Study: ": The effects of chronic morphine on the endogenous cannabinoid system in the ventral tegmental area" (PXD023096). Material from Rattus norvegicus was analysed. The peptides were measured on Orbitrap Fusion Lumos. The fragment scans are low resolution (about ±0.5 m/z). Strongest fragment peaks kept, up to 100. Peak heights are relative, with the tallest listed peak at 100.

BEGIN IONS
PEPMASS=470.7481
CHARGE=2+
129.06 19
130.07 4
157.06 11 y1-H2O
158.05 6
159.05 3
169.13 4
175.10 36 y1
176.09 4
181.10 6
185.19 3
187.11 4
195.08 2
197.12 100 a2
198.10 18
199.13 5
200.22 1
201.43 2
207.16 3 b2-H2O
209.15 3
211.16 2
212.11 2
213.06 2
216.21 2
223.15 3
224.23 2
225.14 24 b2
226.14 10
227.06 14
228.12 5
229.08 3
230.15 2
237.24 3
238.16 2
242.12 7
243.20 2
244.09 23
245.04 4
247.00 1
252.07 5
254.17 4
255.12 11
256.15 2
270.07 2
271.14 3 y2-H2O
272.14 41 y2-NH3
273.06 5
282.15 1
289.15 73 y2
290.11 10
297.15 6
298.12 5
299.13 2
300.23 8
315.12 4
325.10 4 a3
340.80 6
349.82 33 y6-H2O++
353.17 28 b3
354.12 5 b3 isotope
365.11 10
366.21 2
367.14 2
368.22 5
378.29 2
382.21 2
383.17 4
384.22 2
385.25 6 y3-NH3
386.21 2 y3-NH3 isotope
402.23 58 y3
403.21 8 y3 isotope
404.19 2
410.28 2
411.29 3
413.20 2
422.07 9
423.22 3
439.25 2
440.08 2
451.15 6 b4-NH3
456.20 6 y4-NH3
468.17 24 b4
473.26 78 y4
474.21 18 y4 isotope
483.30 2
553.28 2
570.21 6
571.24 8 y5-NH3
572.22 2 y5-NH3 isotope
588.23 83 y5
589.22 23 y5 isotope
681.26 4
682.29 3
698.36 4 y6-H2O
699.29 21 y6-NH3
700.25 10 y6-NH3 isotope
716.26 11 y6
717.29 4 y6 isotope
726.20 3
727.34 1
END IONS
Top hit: [Ammonia-loss]-QIQDAINR (99%)
Calculated mass: 939.4774 Da
Source protein: ATP synthase peripheral stalk subunit b, mitochondrial (Atp5pb, P19511)
Protein positions: 145-152
Protein's organism: Rattus norvegicus
Order taken from the database: Q1-I2